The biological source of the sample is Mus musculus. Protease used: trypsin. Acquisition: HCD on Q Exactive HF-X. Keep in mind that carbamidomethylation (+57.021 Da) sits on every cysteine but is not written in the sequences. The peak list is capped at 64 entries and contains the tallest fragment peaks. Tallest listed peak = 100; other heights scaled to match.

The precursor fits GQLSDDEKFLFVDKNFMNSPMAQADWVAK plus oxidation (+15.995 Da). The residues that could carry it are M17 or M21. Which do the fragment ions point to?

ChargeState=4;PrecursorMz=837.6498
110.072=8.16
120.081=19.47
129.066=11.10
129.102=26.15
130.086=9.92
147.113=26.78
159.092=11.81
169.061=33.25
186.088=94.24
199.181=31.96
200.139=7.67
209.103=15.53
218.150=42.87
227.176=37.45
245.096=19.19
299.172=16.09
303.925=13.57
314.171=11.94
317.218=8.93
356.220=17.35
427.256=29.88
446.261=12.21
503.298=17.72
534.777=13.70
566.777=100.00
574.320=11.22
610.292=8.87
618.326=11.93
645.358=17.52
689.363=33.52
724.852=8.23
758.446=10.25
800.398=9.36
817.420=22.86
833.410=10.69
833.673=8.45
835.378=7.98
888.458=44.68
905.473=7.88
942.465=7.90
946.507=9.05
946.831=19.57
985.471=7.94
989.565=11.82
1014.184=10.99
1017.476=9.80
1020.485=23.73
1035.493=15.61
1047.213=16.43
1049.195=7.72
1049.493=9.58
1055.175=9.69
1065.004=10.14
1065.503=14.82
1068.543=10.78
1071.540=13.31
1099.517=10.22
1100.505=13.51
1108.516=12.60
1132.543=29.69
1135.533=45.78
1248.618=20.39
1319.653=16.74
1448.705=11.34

site: M21 | peptide: GQLSDDEKFLFVDKNFMNSPM(ox)AQADWVAK. Judged by y10^2 at 566.777, y9 at 1035.493 and y10 at 1132.543, the fit is to M21 and not to M17.

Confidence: 0.99
Fragment annotation: imm(F) (120.08); y1-18 (129.10); y1-17 (130.09); y1 (147.11); imm(W) (159.09); b2-17 (169.06); b2 (186.09); y2-18 (200.14); y2 (218.15); PM(ox) internal (245.10); b3 (299.17); y3 (317.22); y4 (503.30); y10-64^2 (534.78); y10^2 (566.78); y11^2 (610.29); y5 (618.33); y6 (689.36); y7-17 (800.40); y7 (817.42); y8 (888.46); b16^2 (942.47); y9-18 (1017.48); y9 (1035.49); b18^2 (1065.00); b18^2+i (1065.50); y10-64 (1068.54); b19-18^2 (1099.52); b19^2 (1108.52); y10 (1132.54)
Likely co-fragmented peptide: LLEALDDM(ox)LAQDIAK/2 at m/z 837.94, with b2 (227.18); b3 (356.22); b4 (427.26); y4 (446.26); y5 (574.32); y6 (645.36); y7 (758.45); y8 (905.47); y10 (1135.53); y11 (1248.62); y12 (1319.65)